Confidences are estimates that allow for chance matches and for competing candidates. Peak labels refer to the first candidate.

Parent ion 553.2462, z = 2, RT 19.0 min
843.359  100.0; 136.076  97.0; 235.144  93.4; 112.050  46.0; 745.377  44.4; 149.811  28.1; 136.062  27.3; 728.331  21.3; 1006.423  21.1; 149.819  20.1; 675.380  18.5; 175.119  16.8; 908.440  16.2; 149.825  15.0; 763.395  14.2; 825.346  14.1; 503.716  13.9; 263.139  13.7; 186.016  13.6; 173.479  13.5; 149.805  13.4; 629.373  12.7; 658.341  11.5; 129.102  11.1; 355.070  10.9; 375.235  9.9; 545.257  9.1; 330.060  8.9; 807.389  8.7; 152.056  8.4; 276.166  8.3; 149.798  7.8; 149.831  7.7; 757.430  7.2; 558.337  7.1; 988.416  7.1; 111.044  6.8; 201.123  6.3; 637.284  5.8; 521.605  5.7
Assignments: 186.016 (y(1) +S[Phospho]) | 843.359 (y(7)) | 1006.423 (y(8) +Y) | 503.716 (y(8)²⁺) | 263.139 (b(2) +VY) | 807.389 (b(7)) | 201.123 (y(2)-H3PO4) | 658.341 (y(6)-H3PO4) | 745.377 (y(7)-H3PO4) | 825.346 (y(7)-H2O) | 908.440 (y(8)-H3PO4) | 988.416 (y(8)-H2O) | 235.144 (a(2)) | 136.076 (Imm-Y)
Candidate: VYSKEEAIS[Phospho]
P(correct): 98%
Could also be: none
Precursor mass error: +3.5 ppm | Intensity explained: 56% | Cleavages seen: 4 of 8 | Source protein: Branched-chain-amino-acid aminotransferase (ilvE, T0BM59) | Position in protein: 290-298 | Protein's organism: Alicyclobacillus acidoterrestris

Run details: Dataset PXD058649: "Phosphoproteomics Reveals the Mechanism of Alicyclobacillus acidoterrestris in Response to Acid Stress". In terms of species, the sample is from Alicyclobacillus acidoterrestris. The study asks how the juice-spoilage bacterium Alicyclobacillus acidoterrestris responds to acid stress at the level of protein phosphorylation. Log-phase cells were moved into medium at pH 2.0, 2.5, 3.0 or 4.0 (control) for 20 or 60 minutes and analysed by quantitative phosphoproteomics. Cells ground in liquid nitrogen, lysed in urea buffer, TCA precipitated, trypsin digested, reduced and alkylated; phosphopeptides enriched; LC-MS/MS on Q Exactive HF. Proteins were proteolysed with trypsin. Instrument = Q Exactive HF; fragmentation = HCD.